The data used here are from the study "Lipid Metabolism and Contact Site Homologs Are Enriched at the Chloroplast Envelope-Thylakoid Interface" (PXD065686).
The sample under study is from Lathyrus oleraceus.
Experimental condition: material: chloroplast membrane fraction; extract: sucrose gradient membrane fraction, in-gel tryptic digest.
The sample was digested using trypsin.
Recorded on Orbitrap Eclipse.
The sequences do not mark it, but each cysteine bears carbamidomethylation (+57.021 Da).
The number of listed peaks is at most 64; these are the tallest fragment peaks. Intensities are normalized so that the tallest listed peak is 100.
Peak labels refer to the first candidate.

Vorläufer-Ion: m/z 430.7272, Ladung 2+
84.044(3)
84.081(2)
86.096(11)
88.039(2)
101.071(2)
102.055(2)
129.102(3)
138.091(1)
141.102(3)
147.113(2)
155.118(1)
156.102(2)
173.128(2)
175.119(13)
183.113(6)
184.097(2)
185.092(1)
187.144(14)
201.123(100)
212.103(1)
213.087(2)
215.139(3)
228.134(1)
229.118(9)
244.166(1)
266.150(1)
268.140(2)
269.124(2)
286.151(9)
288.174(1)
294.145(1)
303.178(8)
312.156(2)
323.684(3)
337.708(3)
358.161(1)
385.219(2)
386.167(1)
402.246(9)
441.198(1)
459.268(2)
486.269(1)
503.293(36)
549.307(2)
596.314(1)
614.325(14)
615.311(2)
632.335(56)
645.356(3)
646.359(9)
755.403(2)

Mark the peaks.
y1 = 175.12, y2 = 303.18, y3 = 402.25, y4 = 503.29, y5 = 632.34, b2 = 229.12, b3 = 358.16, y2-NH3 = 286.15, y3-NH3 = 385.22, y4-NH3 = 486.27, y5-H2O = 614.33, y5-NH3 = 615.31, b4-H2O = 441.20, a1 = 88.04, a2 = 201.12, int VQ = 228.13, imm(E-H2O) = 84.04, imm(L/I) = 86.10, imm(Q) = 101.07, imm(E) = 102.06

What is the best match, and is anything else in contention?
DLETVQR [99%]